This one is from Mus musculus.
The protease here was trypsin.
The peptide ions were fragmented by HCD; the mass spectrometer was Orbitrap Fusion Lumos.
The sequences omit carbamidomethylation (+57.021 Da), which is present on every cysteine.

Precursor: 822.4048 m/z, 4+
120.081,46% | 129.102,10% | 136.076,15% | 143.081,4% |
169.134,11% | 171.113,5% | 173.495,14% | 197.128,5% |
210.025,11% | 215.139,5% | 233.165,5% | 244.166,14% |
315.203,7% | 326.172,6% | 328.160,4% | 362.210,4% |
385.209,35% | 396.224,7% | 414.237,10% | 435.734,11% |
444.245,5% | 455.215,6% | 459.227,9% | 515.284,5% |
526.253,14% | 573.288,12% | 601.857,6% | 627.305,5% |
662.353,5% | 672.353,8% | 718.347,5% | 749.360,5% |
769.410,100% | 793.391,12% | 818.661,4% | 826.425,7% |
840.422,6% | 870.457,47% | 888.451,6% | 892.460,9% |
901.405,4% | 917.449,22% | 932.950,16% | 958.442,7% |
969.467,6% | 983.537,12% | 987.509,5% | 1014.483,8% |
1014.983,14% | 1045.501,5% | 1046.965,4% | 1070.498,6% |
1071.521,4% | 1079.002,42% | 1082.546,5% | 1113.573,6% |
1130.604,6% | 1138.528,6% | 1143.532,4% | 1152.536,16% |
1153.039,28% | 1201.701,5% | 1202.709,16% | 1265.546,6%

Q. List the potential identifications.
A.
- VDKATFMVGSYGPRPEEYEFLTPVEEAPK - 0.99

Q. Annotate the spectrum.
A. y7 (769.410), y8 (870.457), immonium F (120.081), b19²⁺ (1079.002), y7²⁺ (385.209), b20²⁺ iso1 (1153.039), b17²⁺ (932.950), b20²⁺ (1152.536), immonium Y (136.076), b18²⁺ iso1 (1014.983), y2 (244.166), int PVEEA (526.253), y5 (573.288), y9 (983.537), b7 (793.391), int PV-CO (169.134), y8²⁺ (435.734), y1-H2O (129.102), b4 (414.237), b8 (892.460), y6 (672.353), b18²⁺ (1014.483), b4-H2O (396.224), y3 (315.203), int PVEE (455.215), b3-NH3 (326.172), y10-NH3 (1113.573), y10 (1130.604), b19-NH3²⁺ (1070.498), b5 (515.284), int PV (197.128), int LT (215.139), y4 (444.245), b6 (662.353), b20-H2O²⁺ (1143.532), int FLT (362.210)

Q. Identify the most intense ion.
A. The ion observed at m/z 769.410 is y7. It represents the last 7 residues (PVEEAPK), charge 1+.